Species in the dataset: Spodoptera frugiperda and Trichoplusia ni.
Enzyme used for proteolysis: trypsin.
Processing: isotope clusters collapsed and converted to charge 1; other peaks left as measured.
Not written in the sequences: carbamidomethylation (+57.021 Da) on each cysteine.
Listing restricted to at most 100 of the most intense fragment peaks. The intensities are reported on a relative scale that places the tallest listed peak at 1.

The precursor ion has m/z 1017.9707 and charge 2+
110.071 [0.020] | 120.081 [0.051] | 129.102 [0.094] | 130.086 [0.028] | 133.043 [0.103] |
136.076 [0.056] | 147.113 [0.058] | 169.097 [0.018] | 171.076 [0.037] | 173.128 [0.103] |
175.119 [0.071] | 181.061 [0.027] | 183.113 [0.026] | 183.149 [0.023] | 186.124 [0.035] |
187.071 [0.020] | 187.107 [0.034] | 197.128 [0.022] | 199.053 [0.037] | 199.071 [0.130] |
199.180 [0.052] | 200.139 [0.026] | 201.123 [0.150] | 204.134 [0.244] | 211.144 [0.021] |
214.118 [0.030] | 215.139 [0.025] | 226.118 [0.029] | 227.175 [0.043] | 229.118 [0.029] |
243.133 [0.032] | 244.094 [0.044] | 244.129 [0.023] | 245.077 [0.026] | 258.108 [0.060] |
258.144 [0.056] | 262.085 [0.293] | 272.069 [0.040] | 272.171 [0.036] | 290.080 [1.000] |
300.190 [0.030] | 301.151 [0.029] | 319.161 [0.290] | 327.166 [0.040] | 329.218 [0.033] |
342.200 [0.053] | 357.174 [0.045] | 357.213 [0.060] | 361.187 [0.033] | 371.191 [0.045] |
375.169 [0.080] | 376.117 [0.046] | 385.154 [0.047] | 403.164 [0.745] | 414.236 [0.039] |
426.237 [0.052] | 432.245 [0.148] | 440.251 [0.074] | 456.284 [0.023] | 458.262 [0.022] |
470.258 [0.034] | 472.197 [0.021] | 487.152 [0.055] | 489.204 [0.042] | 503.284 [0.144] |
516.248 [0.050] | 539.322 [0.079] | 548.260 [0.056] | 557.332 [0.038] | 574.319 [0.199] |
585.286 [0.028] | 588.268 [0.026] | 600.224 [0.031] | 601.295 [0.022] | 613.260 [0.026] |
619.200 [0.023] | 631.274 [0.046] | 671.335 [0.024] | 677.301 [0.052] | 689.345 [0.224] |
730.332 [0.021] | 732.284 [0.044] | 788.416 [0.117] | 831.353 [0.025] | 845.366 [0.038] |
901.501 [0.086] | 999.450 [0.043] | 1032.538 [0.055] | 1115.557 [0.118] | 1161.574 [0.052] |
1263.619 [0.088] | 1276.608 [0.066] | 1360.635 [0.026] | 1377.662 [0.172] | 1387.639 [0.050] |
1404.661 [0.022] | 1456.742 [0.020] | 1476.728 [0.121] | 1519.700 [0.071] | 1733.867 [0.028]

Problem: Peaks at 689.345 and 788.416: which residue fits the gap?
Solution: Gap 99.071: valine (V), residue mass 99.068.

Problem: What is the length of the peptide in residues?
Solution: 18 residues long.

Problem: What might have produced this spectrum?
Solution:
- CELLDQDEMLVDAAIDGK (near certain)

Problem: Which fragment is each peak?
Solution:
290.080	b2
403.164	b3
262.085	a2
319.161	y3
204.134	y2
689.345	y7
574.319	y6
201.123	int(LD-CO)
432.245	y4
503.284	y5
788.416	y8
133.043	a1
129.102	y1-H2O
901.501	y9
375.169	a3
1519.700	y14
1276.608	y12
258.108	int(DAA)
147.113	y1
1032.538	y10
342.200	int(LLD)
1161.574	y11
199.180	int(LL-CO)
516.248	b4
1387.639	y13-NH3
385.154	b3-H2O
376.117	int(DEM)
631.274	b5
371.191	int(DAAI)
357.174	int(LDQ)
244.094	int(DQ)
227.175	int(LL)
489.204	int(DEML)
272.069	b2-H2O
414.236	y4-H2O
186.124	y2-H2O
470.258	int(LLDQ)
187.107	y2-NH3
243.133	int(EL)
301.151	y3-H2O
229.118	int(LD)
130.086	y1-NH3
613.260	b5-H2O
245.077	int(DE)
215.139	int(EL-CO)
671.335	y7-H2O
1404.661	y13
187.071	int(DA)

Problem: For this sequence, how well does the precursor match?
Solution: The calculated m/z comes out at 1017.9716, for an error of -0.8 ppm.

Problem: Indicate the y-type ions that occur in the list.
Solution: y1, y2, y3, y4, y5, y6, y7, y8, y9, y10, y11, y12, y13 and y14.

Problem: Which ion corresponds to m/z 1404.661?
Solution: The peak at m/z 1404.661 is y13: the last 13 residues (QDEMLVDAAIDGK), charge 1+.

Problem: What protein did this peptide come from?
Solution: Nuclear pore complex protein Nup205 (LOC118262744, A0A9R0CV45, Spodoptera frugiperda), residues 361 to 378.